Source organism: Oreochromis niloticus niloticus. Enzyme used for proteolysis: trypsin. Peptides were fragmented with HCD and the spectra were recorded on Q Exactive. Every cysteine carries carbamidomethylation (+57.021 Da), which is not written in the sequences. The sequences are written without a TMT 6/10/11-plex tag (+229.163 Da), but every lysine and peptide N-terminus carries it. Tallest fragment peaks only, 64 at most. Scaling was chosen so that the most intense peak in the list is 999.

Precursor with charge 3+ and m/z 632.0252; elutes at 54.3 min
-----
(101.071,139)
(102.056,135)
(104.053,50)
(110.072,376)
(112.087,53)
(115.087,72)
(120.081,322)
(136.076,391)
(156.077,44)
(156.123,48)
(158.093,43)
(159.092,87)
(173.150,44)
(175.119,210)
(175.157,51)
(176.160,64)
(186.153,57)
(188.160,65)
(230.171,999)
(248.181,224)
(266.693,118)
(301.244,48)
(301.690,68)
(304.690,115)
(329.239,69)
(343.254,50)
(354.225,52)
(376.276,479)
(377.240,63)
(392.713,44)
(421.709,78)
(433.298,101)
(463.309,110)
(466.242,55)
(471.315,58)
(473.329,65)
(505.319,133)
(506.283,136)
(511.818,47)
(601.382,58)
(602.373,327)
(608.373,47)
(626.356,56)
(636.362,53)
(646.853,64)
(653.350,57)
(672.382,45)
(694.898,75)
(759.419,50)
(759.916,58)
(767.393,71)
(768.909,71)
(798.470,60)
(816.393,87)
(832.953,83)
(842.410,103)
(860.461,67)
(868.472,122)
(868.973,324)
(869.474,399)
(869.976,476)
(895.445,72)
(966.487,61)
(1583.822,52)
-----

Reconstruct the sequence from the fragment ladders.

Neutral precursor mass: 1893.054 Da, from m/z 632.0252 at charge 3+.

Reading the y ions from the C-terminus, with water plus a proton (19.018) as the start:
y1 376.276: +357.258 = K(+229.16)
y2 505.319: +129.043 = E
y3 602.373: +97.054 = P
The gap from the last y ion to the whole peptide (MH+) is 1291.69, which corresponds to a stretch of undetermined residues

b ions in order from the N-terminus, measured from a proton (1.007):
b1 377.240: +376.233 = F with the terminal +229.16
b2 506.283: +129.043 = E
b3 653.350: +147.067 = F
b4 767.393: +114.043 = N
b5 895.445: +128.052 = Q
b6 966.487: +71.042 = A

The complement of y 602.373 lies 326.21 from b 966.487: a stretch of undetermined residues

Combined: FEFNQA[gap 326.21]PEK. These steps give only the mass of each gap.

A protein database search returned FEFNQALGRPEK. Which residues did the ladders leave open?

LGR accounts for the 326.21 gap (calc. 326.207).
Whole peptide: calculated 1893.051 Da, measured 1893.054.

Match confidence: 0.99
Peak assignments:
- 101.071: Imm-Q
- 102.056: Imm-E
- 112.087: Imm-R-NH3
- 120.081: Imm-F
- 230.171: tag ion
- 301.690: y3^2
- 376.276: y1
- 377.240: b1
- 505.319: y2
- 506.283: b2
- 602.373: y3
- 626.356: prec-NH3^3
- 646.853: b9^2
- 653.350: b3
- 694.898: y10^2
- 759.419: y11^2
- 759.916: y11^2 isotope
- 767.393: b4
- 798.470: y5-NH3
- 895.445: b5
- 966.487: b6